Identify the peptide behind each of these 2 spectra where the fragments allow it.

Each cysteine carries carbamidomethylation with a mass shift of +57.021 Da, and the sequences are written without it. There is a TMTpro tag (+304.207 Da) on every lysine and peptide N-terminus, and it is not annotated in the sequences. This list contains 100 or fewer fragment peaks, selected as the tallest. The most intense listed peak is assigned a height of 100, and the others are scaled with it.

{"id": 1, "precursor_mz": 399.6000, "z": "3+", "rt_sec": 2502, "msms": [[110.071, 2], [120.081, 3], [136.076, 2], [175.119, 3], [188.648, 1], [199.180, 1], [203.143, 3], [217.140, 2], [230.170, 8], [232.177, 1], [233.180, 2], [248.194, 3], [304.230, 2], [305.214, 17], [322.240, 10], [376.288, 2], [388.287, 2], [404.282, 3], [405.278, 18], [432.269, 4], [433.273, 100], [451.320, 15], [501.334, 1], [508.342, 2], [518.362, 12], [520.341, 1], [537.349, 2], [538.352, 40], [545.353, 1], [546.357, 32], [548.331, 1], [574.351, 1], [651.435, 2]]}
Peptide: QLILLHR 0.75
Neutral mass: 1195.778 Da
Annotation: imm(H) = 110.071; y1 = 175.119; cleaved tag = 305.214; a1 = 405.278; b1 = 433.273; a2 = 518.362; b2 = 546.357; y5 = 651.435

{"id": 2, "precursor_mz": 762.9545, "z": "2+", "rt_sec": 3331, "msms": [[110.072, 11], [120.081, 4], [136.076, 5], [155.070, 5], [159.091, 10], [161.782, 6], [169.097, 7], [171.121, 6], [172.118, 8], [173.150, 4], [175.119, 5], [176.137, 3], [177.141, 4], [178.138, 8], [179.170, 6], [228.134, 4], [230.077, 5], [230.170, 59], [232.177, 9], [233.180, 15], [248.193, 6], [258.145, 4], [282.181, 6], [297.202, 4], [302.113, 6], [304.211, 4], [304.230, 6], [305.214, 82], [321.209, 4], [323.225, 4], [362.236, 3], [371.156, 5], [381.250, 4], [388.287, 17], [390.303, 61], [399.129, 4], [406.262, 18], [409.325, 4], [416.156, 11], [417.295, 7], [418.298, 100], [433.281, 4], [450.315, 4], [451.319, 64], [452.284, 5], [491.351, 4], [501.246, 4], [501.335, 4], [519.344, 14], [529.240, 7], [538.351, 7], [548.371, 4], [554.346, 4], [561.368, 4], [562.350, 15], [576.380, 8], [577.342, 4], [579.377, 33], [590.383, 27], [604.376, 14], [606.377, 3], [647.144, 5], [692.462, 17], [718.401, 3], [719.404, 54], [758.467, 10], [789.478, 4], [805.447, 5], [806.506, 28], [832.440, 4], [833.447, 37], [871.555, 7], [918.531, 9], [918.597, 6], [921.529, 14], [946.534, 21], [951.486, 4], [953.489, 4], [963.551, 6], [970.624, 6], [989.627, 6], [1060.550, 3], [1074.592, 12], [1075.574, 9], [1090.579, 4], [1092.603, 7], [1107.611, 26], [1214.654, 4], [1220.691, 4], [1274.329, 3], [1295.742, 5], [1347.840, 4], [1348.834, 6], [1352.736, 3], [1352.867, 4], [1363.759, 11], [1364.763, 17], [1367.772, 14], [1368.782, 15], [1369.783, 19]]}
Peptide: LWDNLQK 0.70 or LWDLNQK 0.05
Neutral mass: 1523.894 Da
Annotation for the first candidate: imm(W) = 159.091; int NL = 228.134; int DN = 230.077; int WD = 302.113; cleaved tag = 305.214; a1 = 390.303; int WDN = 416.156; b1 = 418.298; y1 = 451.319; int WDNL = 529.240; y2-H2O = 561.368; y2-NH3 = 562.350; a2 = 576.380; y2 = 579.377; b2 = 604.376; y3 = 692.462; b3 = 719.404; y4-NH3 = 789.478; a4 = 805.447; y4 = 806.506; b4 = 833.447; a5 = 918.531; y5 = 921.529; b5 = 946.534; b6 = 1074.592; y6-NH3 = 1090.579; y6 = 1107.611

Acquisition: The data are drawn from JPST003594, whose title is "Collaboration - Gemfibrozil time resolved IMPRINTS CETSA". Species of origin: Homo sapiens. Sample conditions: strain: PC3; fraction: 17. The protease here was trypsin. These are HCD spectra acquired on Q Exactive.